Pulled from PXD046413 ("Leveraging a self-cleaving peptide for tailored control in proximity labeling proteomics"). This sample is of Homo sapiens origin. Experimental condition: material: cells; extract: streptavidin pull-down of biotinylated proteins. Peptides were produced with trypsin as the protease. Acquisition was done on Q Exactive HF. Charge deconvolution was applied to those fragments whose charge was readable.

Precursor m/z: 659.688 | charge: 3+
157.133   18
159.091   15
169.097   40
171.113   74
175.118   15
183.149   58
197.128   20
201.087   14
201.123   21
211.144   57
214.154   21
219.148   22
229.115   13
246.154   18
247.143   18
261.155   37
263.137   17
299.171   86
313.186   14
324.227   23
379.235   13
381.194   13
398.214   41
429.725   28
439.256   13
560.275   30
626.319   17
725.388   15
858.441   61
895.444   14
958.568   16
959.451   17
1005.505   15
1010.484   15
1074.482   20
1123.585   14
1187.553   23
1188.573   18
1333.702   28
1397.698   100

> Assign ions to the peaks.
261.155,y2
398.214,y3
626.319,y5
725.388,y6
959.451,y8
1074.482,y9
1187.553,y10
1397.698,y12
171.113,b2
299.171,b3
381.194,y3-NH3
1010.484,y9-CH4SO
895.444,y16-NH3^2
1333.702,b13-H2O
169.097,PA internal
183.149,LP-CO internal
201.123,LD-CO internal
211.144,LP internal
229.115,LD internal
324.227,PLL internal
439.256,PLLD internal

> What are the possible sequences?
GLQLPAPLLDSM(+15.99)VEVHNK
Reliability: 99%